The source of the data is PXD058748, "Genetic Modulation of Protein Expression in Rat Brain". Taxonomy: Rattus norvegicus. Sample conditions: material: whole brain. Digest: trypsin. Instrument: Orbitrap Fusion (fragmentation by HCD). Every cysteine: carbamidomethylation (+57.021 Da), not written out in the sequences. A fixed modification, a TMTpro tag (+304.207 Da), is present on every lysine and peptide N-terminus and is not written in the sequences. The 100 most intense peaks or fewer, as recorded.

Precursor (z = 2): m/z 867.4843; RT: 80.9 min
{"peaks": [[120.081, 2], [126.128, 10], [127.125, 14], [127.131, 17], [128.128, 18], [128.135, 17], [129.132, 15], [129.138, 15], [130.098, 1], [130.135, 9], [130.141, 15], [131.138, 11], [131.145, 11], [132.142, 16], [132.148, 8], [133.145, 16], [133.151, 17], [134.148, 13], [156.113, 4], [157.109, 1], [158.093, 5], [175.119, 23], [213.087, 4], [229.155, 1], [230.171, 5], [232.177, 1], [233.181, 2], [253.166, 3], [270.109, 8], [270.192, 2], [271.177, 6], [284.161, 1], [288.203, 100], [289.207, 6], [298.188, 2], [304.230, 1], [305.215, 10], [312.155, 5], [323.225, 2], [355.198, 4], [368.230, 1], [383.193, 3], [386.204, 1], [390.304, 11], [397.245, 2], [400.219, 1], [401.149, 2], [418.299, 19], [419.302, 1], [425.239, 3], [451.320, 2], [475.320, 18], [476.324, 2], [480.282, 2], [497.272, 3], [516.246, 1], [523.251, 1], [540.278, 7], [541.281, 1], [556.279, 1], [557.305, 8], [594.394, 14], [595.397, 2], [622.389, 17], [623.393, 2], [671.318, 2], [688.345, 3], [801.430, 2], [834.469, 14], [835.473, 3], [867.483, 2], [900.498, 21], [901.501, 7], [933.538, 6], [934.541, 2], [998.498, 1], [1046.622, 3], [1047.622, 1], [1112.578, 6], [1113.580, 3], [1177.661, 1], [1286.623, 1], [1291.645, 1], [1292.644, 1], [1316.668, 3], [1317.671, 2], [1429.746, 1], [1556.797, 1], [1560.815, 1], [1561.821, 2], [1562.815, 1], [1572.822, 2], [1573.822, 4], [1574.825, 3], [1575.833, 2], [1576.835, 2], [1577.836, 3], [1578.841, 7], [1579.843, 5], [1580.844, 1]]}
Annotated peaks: 175.119 y1, 288.203 y2, 557.305 y5, 688.345 y6, 801.430 y7, 900.498 y8, 1112.578 y10, 1316.668 y12, 418.299 b1, 475.320 b2, 622.389 b3, 834.469 b5, 933.538 b6, 1046.622 b7, 1177.661 b8, 157.109 y1-H2O, 158.093 y1-NH3, 270.192 y2-H2O, 271.177 y2-NH3, 386.204 y3-NH3, 540.278 y5-NH3, 671.318 y6-NH3, 998.498 y9-NH3, 390.304 a1, 594.394 a3, 867.483 prec 2+, 213.087 int PD, 270.109 int PGD, 312.155 int PDV, 383.193 int PGDI, 401.149 int MPGD, 425.239 int PDVI, 556.279 int PDVIM, 120.081 Imm-F, 305.215 cleaved tag, 126.128 tag reporter, 127.125 tag reporter, 127.131 tag reporter, 128.128 tag reporter, 128.135 tag reporter, 129.132 tag reporter, 129.138 tag reporter, 130.135 tag reporter, 130.141 tag reporter, 131.138 tag reporter, 131.145 tag reporter, 132.142 tag reporter, 132.148 tag reporter, 133.145 tag reporter, 133.151 tag reporter, 134.148 tag reporter, 289.207 y2 isotope, 419.302 b1 isotope, 476.324 b2 isotope, 541.281 y5-NH3 isotope, 595.397 a3 isotope, 623.393 b3 isotope, 835.473 b5 isotope, 901.501 y8 isotope, 934.541 b6 isotope, 1047.622 b7 isotope, 1113.580 y10 isotope, 1317.671 y12 isotope
Peptide: LGFPDVIMPGDIR [99%]
Modified residues: only the fixed ones
Chemical formula: C73[13C]7H129N17[15N]2O21S
Calculated monoisotopic mass: 1732.9507 Da
Precursor mass error: +1.9 ppm
Explained intensity: 88%
Backbone bonds with an ion: 9 of 12
Residues the ladder does not order: P4-D5, P9-D11